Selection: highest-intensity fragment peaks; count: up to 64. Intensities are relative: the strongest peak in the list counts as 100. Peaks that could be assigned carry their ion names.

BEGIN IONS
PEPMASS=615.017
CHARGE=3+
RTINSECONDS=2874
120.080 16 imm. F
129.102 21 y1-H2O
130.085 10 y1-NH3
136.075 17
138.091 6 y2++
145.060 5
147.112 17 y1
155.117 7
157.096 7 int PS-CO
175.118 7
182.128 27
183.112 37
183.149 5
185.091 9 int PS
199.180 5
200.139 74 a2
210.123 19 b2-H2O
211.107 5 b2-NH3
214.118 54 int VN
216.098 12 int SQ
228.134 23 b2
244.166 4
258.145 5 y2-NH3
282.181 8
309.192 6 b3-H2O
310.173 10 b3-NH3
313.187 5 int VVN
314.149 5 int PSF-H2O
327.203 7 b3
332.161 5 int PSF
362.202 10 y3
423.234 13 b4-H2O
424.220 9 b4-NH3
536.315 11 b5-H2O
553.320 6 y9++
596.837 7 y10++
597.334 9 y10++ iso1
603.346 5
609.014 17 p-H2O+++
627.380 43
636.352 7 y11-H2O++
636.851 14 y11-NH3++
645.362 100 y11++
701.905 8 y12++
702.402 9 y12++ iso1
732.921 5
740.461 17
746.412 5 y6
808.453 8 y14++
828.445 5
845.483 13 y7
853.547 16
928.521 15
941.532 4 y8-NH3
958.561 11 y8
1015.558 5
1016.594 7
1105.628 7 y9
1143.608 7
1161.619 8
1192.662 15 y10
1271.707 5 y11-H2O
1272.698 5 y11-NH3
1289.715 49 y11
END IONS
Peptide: QVVNIPSFIVRLDSQK
Probability correct: 0.99
Elemental formula: C83H139N23O24; Calculated mass: 1842.0363 Da; Intensity explained: 72%; Bond coverage: 12 of 15; Protein: Small ribosomal subunit protein uS4 (RPS9, P46781); Protein positions: 140-155; Species: Homo sapiens

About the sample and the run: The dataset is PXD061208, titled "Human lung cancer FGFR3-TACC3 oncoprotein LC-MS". The origin of the sample is Homo sapiens. The study looks for interaction partners that may mediate oncogenesis driven by the FGFR3-TACC3 fusion in lung cancer. FLAG immunoprecipitates from A549 cells expressing FGFR3 or one of two FGFR3-TACC3 fusion variants (FTS, FTL) were analysed by label-free quantitative proteomics. RIPA lysis, anti-FLAG M2 bead immunoprecipitation, FASP trypsin digestion; nanoLC (C18, 60 min gradient) on Orbitrap Exploris 480 with FAIMS (-40/-60 V), DDA HCD, label-free. Sample details: strain: A549; material: cell lysate immunoprecipitate; genotype: FGFR3 overexpression; extract: anti-FLAG immunoprecipitation. Digestion: trypsin. Instrument: Orbitrap Exploris 480 (fragmentation by HCD).